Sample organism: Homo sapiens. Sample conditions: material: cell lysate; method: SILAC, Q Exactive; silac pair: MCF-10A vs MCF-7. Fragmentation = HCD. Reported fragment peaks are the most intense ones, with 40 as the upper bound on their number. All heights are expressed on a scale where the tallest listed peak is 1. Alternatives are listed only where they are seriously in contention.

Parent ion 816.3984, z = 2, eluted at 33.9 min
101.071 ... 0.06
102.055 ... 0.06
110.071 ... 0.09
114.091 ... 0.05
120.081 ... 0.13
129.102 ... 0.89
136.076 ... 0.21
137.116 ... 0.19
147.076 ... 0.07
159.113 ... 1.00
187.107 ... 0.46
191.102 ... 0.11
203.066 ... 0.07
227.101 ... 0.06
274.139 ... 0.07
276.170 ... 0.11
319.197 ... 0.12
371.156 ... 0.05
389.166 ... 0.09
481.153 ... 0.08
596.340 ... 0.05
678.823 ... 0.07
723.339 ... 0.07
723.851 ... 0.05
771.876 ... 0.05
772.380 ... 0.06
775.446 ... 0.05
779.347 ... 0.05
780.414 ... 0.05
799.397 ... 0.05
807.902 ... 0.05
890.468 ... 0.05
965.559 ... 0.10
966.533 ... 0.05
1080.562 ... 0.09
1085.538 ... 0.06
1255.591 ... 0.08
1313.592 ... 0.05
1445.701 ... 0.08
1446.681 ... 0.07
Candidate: SVSDYDGKLSNFKTA - very strong
Modifications: none | Elemental formula: C71H110N18O26 | Calculated mass: 1630.7839 Da | Error: -1.0 ppm | Explained intensity: 59% | Organism: Homo sapiens | Precursor neutral mass: 1630.782 Da
Ions assigned: imm(F) at 120.081, imm(Y) at 136.076, a(2) at 159.113, b(2) at 187.107, y(2) at 191.102, internal SD at 203.066, b(3) at 274.139, internal FK at 276.170, y(3) at 319.197, b(4)-H2O at 371.156, b(4) at 389.166, internal SDYD at 481.153, y(13)^2 at 723.339, b(14)^2 at 771.876, b(14)^2 M+1 at 772.380, y(7) at 780.414, y(9) at 965.559, y(10) at 1080.562, b(12) at 1313.592, y(13) at 1445.701